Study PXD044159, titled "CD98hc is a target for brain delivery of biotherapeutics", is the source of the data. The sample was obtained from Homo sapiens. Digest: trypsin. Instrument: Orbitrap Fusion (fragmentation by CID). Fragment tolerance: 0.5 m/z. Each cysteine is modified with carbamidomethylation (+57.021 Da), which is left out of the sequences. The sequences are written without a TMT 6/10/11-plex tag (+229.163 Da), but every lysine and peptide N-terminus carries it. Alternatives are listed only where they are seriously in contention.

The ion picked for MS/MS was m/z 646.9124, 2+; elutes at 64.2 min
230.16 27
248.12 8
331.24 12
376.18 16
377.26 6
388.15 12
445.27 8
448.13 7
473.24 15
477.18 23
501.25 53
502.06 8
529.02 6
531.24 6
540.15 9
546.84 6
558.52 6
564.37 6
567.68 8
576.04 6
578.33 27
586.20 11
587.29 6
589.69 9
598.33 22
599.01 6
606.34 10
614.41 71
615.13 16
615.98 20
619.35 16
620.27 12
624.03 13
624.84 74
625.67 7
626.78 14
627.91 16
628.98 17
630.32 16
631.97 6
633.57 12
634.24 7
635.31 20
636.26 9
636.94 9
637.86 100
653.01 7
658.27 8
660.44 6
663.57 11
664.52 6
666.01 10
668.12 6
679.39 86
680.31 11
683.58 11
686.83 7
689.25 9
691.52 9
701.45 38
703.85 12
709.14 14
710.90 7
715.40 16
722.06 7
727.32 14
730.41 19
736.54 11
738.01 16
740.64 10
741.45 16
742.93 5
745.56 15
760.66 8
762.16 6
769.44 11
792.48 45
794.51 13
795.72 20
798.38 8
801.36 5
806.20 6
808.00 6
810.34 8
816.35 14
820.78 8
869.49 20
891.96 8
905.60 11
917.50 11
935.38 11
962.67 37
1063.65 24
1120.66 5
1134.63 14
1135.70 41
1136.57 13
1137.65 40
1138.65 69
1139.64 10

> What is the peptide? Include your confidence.
TGLITTTK (0.99)

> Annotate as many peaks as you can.
637.86 (parent-H2O++) | 679.39 (y4) | 614.41 (b4) | 501.25 (b3) | 792.48 (y5) | 962.67 (y7) | 578.33 (y3) | 477.18 (y2) | 715.40 (b5) | 376.18 (y1) | 473.24 (a3) | 388.15 (b2) | 331.24 (b1) | 905.60 (y6) | 680.31 (y4 iso1) | 917.50 (b7) | 798.38 (b6-H2O) | 502.06 (b3 iso1)

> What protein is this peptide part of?
Protocadherin Fat 2 (FAT2, Q9NYQ8), residues 412 to 419.

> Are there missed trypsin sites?
Count: 0.